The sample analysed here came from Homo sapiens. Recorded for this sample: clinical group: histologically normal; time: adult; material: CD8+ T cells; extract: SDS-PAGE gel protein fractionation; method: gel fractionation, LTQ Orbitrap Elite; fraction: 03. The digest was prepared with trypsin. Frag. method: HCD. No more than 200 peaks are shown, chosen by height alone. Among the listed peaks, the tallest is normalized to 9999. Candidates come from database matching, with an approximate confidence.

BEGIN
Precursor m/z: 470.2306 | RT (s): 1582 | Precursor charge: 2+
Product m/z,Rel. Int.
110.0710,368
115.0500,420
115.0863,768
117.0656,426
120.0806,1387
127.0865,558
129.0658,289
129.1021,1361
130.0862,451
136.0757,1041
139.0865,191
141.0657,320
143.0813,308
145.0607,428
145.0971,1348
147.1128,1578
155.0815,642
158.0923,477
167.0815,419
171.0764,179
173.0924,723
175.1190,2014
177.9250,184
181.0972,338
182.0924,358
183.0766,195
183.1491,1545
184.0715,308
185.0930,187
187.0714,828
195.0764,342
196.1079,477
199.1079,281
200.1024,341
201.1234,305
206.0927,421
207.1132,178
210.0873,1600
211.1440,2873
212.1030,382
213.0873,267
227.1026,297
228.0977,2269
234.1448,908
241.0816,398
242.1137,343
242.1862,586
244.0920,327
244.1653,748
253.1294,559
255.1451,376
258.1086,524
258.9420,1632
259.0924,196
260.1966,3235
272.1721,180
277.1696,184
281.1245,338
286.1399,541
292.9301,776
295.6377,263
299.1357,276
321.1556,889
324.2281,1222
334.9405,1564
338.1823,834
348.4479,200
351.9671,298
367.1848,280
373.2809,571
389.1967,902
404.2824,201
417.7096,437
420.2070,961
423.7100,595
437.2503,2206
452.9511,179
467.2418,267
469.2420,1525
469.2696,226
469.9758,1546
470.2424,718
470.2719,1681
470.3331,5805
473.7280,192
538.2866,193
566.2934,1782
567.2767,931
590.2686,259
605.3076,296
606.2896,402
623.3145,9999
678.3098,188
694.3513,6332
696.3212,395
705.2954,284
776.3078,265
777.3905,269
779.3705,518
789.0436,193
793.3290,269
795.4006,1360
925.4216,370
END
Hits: {"GSTAGEVYR": "99%"}
Monoisotopic mass: 938.4458 Da | Error: +0.9 ppm | Bond coverage: 7 of 8 | Source protein: Nuclear receptor corepressor 1 (NCOR1, O75376) | Residues: 1553-1561 | Protein's organism: Homo sapiens | Observed mass: 938.447 Da
Labelled peaks: 623.3145 [y5], 694.3513 [y6], 228.0977 [b3-H2O], 437.2503 [y3], 175.1190 [y1], 566.2934 [y4], 795.4006 [y7], 145.0971 [int(TA-CO)], 136.0757 [Y immonium], 389.1967 [y7-H2O(2+)], 321.1556 [y2-NH3], 338.1823 [y2], 187.0714 [int(GE)], 173.0924 [int(TA)], 155.0815 [int(TA-H2O)], 286.1399 [int(GEV)], 258.1086 [int(AGE)], 158.0923 [y1-NH3], 145.0607 [b2], 117.0656 [a2], 606.2896 [y5-NH3], 605.3076 [y5-H2O], 129.0658 [int(AG)], 299.1357 [b4-H2O], 777.3905 [y7-H2O]